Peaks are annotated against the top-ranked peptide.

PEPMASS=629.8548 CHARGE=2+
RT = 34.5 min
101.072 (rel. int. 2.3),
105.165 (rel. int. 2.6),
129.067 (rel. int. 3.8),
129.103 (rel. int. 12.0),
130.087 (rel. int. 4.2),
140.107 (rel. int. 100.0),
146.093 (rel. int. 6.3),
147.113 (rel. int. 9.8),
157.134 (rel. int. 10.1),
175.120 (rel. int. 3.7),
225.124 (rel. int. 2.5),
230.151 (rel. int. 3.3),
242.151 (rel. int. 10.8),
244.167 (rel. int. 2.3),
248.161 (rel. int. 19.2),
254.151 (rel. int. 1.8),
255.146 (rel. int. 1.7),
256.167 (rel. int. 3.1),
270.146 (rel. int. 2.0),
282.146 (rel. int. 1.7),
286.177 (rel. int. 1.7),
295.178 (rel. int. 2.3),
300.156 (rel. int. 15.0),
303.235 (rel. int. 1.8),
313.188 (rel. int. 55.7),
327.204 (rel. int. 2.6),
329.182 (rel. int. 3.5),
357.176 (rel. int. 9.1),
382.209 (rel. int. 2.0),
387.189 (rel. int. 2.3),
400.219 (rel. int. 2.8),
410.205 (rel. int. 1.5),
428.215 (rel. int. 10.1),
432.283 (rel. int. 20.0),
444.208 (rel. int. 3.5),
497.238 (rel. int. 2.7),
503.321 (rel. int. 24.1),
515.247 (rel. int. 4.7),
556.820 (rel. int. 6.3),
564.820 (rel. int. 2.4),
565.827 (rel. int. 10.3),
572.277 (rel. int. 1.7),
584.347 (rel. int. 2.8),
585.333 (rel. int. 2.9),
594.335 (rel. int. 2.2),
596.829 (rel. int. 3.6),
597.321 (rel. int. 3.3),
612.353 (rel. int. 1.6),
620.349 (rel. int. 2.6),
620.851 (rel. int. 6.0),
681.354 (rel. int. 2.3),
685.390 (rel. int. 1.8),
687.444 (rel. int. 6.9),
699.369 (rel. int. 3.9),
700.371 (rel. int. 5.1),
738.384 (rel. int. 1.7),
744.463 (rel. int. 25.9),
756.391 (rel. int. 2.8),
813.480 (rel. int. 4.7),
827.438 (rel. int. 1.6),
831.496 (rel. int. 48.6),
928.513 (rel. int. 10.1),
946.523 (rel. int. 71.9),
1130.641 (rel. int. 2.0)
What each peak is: 147.113 = y1 +K, 248.161 = y2 +T, 503.321 = y4 +K[Propionyl]A, 831.496 = y7 +ITN, 946.523 = y8 +D, 256.167 = b2 +K[Propionyl]A, 313.188 = b3 +G, 428.215 = b4 +D, 756.391 = b7 +ITN, 129.103 = y1-H2O, 130.087 = y1-NH3, 230.151 = y2-H2O, 813.480 = y7-H2O, 928.513 = y8-H2O, 295.178 = b3-H2O, 410.205 = b4-H2O, 738.384 = b7-H2O, 157.134 = a1, 400.219 = a4, 620.851 = prec-H2O++, 101.072 = int(AG-CO), 129.067 = int(AG), 329.182 = int(ITN), 357.176 = int(AGDI), 387.189 = int(GDIT), 444.208 = int(DITN)
Putative peptide: K[Propionyl]AGDITNK[Propionyl]ATK
Estimated confidence: 80%
Not ruled out: [Propionyl]-KAGDITNK[Propionyl]ATK, probability 5%
The fragments leave the site open.
Species: Homo sapiens | Precursor neutral mass: 1257.695 Da

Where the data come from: The biological source of the sample is Homo sapiens. Sample details: strain: U2OS; material: cells (histone gel bands from total extract). Proteins were digested with trypsin. The mass spectrometer used was Q Exactive HF, with HCD as the fragmentation method.